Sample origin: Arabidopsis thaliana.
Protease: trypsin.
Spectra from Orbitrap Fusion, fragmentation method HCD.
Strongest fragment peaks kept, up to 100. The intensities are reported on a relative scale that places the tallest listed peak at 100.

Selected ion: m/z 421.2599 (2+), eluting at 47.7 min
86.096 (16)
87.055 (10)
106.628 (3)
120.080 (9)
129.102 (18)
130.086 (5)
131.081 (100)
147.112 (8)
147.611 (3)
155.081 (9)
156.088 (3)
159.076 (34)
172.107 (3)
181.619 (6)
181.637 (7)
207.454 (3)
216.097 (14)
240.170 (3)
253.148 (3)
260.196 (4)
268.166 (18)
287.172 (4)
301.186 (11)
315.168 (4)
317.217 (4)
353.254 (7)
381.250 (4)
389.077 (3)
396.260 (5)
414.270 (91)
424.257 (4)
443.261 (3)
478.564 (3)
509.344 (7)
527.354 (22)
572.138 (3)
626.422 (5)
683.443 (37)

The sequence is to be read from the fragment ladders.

The neutral mass is 840.505 Da for the 2+ precursor at m/z 421.2599.

y series | from C-terminus | start H2O + H+ (19.018):
y1 147.112: +128.094 = K
y2 260.196: +113.084 = L/I
y3 317.217: +57.021 = G
y4 414.270: +97.053 = P
y5 527.354: +113.084 = L/I
y6 626.422: +99.068 = V
y7 683.443: +57.021 = G
Final y -> MH+: 158.07 = a gap that could be A + S, or G + T

We read the b series from the N-terminus, starting from a proton (1.007):
b2 159.076: +158.069 = a gap that could be A + S, or G + T
b3 216.097: +57.021 = G
b4 315.168: +99.071 = V

Partial sequence: [gap 158.069]GVLPGLK. Read L as L or I.

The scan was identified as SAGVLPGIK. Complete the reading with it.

- SA: calculated 158.069, observed 158.069
Whole peptide: calculated 840.507 Da, measured 840.505.

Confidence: very high
Assigned peaks: 86.096: immonium L/I, 129.102: y1-H2O, 130.086: y1-NH3, 131.081: a2, 147.112: y1, 155.081: internal PG, 159.076: b2, 216.097: b3, 260.196: y2, 268.166: internal LPG, 287.172: a4, 315.168: b4, 317.217: y3, 381.250: internal LPGI, 396.260: y4-H2O, 414.270: y4, 527.354: y5, 626.422: y6, 683.443: y7